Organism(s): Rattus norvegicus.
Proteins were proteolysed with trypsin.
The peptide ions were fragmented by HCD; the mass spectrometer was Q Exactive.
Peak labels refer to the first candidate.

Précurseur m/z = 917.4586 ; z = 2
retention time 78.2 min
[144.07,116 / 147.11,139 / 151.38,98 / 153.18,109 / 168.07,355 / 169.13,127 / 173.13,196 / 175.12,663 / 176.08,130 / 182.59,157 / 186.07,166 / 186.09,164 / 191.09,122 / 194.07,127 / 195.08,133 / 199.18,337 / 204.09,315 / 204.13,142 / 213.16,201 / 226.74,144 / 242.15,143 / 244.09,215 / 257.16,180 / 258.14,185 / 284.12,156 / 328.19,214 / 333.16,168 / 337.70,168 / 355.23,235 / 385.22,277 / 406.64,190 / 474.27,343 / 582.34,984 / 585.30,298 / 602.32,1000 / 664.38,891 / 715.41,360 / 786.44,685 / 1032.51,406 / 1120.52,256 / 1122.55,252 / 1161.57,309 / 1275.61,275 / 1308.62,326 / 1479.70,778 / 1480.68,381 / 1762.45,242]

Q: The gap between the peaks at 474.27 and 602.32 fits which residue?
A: The separation is 128.05, consistent with glutamine (Q) at residue mass 128.06.

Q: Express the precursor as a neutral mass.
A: M = (m/z − 1.00728) × 2 = 1832.903 Da.

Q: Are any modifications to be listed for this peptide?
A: None.

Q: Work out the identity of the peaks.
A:
147.11: y1 +K
474.27: y4 +AQQ
602.32: y5 +Q
715.41: y6 +I
786.44: y7 +A
1032.51: y9 +DM
1161.57: y10 +E
1275.61: y11 +N
1479.70: y13 +GF
355.23: b3 +LLQ
257.16: y2-H2O
258.14: y2-NH3
385.22: y3-H2O
585.30: y5-NH3
199.18: a2
333.16: int QGF

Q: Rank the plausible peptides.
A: LLQGFNEDMAIQAQQK, probability 99%

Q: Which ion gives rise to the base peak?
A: The ion at m/z 602.32 is y5, corresponding to the last 5 residues (QAQQK), charge 1+.

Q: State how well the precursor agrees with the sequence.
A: The error is -3.5 ppm, given a calculated m/z of 917.4618.

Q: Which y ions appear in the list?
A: y1, y4, y5, y6, y7, y9, y10, y11 and y13.

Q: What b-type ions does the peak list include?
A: b3.